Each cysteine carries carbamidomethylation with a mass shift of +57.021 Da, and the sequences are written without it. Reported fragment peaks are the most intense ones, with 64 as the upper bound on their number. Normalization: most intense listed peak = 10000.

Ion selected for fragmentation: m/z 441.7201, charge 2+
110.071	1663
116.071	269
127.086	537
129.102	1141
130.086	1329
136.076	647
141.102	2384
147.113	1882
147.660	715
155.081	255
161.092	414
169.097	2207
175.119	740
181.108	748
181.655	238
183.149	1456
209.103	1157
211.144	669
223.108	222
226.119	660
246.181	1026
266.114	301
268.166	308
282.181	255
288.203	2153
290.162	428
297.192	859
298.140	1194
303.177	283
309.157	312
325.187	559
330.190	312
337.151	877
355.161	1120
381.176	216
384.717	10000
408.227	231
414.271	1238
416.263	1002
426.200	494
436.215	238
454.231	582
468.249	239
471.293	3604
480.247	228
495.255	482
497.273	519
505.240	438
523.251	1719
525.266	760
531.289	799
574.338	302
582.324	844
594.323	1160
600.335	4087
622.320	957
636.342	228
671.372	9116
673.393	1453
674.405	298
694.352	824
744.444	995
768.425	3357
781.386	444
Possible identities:
#1 TSYDLGAR | 0.90
Share of listed intensity explained: 7% | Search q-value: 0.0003 | From protein: 3-isopropylmalate dehydrogenase (leuB, P9WKK9) | Protein positions: 33-40 | Neutral mass: 881.426 Da | Residues the ladder does not order: G6-A7
Peak labels: imm Y (136.076) | a2 (161.092) | y1 (175.119) | y3 (303.177) | y4 (416.263) | y5 (531.289) | y6 (694.352) | y7 (781.386)
Looks chimeric with: LPAEGPAVK, charge 2, m/z 441.26; its peaks: y1 (147.113) | b2 (211.144) | y2 (246.181) | b3 (282.181) | y4 (414.271) | b5 (468.249) | y5 (471.293) | y6 (600.335) | y7 (671.372) | y8 (768.425)

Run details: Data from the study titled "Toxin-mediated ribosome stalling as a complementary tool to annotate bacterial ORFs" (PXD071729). Sampled organism(s): Mycobacterium tuberculosis H37Rv. Digest: trypsin. Data were collected on Orbitrap Eclipse.